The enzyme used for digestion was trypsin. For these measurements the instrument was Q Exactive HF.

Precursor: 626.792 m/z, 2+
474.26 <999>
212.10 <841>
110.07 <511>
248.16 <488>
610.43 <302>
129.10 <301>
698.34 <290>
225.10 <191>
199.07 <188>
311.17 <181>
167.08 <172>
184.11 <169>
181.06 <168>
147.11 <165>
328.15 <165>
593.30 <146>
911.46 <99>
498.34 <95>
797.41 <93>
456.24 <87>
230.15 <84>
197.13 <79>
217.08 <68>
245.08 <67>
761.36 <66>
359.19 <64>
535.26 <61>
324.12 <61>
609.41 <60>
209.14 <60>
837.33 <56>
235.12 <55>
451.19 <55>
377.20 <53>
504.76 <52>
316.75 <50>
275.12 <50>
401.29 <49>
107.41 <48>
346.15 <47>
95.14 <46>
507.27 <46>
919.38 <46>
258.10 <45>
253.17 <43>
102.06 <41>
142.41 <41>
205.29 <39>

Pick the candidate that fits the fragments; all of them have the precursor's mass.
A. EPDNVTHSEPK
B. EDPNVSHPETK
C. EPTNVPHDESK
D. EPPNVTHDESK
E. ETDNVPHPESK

B, i.e. EDPNVSHPETK. Matching the b and y ions to the spectrum gives 4 for A, 9 for B, 2 for C, 1 for D and 1 for E.

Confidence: 99%
What each peak is: y4 at 474.26; internal PN at 212.10; immonium H at 110.07; y2 at 248.16; y1-H2O at 129.10; y6 at 698.34; internal SH at 225.10; internal PNV at 311.17; internal PN-CO at 184.11; y1 at 147.11; internal PET at 328.15; y5-H2O at 593.30; y8 at 911.46; y7 at 797.41; y4-H2O at 456.24; y2-H2O at 230.15; a2 at 217.08; b2 at 245.08; y3-H2O at 359.19; internal PNVSH at 535.26; b3-H2O at 324.12; internal HP at 235.12; internal SHPE at 451.19; y3 at 377.20; y9^2+ at 504.76; a1 at 102.06